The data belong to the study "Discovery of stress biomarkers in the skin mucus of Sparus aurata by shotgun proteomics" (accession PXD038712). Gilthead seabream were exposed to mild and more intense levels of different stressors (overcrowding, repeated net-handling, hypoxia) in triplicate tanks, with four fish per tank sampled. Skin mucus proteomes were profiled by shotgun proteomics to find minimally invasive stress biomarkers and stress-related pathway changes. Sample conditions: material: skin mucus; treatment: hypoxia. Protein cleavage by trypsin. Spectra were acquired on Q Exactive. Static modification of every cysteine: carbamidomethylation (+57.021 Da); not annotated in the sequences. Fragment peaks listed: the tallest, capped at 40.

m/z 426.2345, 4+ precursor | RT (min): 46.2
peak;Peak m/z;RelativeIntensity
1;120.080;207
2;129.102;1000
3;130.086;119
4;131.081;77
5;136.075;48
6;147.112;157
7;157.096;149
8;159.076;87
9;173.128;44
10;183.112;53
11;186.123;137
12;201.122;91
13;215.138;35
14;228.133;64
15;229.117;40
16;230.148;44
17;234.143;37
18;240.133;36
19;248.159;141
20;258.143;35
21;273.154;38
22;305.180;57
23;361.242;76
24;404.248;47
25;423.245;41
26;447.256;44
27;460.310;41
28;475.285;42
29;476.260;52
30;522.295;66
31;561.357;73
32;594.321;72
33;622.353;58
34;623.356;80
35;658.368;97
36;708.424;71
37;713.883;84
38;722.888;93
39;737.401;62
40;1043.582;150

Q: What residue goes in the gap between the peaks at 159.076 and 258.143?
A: The observed gap, 99.067, agrees with the residue mass of valine (V), 99.068.

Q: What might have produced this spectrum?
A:
1. TGVESGKPTHFTVLTK, confident, 99%

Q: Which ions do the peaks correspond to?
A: Imm-F (120.08); y1-H2O (129.10); y1-NH3 (130.09); a2 (131.08); y1 (147.11); GV internal (157.10); b2 (159.08); TV-CO internal (173.13); TV-H2O internal (183.11); GK internal (186.12); TV internal (201.12); LT internal (215.14); VE internal (229.12); a3 (230.15); b3-H2O (240.13); y2 (248.16); b3 (258.14); SGK internal (273.15); y3 (361.24); y7 2+ (423.25); y4 (460.31); y9 2+ (522.30); y5 (561.36); y12 2+ (658.37); y6 (708.42); y13-H2O 2+ (713.88); y13 2+ (722.89); y9 (1043.58)

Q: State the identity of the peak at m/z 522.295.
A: The identity of the m/z 522.295 peak is y9 2+: the last 9 residues (PTHFTVLTK), charge 2+.

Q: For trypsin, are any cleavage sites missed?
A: Missed cleavages: none.